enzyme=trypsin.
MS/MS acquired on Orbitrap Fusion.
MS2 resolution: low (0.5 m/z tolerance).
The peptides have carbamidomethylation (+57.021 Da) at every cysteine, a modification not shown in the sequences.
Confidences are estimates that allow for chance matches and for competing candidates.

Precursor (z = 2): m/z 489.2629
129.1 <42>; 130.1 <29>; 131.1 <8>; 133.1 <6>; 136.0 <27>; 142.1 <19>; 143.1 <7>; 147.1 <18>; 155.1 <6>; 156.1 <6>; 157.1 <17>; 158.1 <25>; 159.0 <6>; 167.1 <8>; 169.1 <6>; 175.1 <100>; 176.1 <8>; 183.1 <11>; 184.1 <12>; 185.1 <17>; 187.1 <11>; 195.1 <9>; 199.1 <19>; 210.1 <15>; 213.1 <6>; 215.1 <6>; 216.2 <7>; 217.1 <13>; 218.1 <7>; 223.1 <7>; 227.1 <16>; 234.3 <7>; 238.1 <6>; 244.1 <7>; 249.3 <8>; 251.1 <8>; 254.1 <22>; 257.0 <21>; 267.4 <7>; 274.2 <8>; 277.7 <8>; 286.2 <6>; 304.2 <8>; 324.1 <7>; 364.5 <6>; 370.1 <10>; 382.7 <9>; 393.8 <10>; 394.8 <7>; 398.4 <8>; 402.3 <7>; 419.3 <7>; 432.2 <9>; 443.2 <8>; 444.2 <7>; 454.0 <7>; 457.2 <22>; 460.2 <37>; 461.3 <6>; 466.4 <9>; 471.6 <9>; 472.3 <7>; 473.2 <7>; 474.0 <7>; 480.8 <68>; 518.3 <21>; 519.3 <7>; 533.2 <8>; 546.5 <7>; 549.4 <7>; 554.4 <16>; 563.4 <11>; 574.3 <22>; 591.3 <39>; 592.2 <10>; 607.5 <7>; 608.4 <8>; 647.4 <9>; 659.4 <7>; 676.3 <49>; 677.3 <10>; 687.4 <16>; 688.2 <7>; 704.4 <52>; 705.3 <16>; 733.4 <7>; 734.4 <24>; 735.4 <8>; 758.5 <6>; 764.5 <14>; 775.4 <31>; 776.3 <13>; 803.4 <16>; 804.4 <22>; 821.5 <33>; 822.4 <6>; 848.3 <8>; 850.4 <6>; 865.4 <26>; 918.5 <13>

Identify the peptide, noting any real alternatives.
RSSEMLVR (confidence 99%)

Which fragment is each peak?
a1 at 129.1; y1-H2O at 157.1; y1-NH3 at 158.1; y1 at 175.1; a2 at 216.2; b2-NH3 at 227.1; b2 at 244.1; y2 at 274.2; b4-NH3 at 443.2; b4 at 460.2; b4 isotope at 461.3; y4 at 518.3; y4 isotope at 519.3; b5-NH3 at 574.3; b5 at 591.3; b5 isotope at 592.2; y5 at 647.4; b6 at 704.4; b6 isotope at 705.3; y6 at 734.4; y6 isotope at 735.4; b7 at 803.4; y7-NH3 at 804.4; y7 at 821.5; y7 isotope at 822.4

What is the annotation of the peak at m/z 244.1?
Peak m/z 244.1 -> b2: the first 2 residues (RS), charge 1+.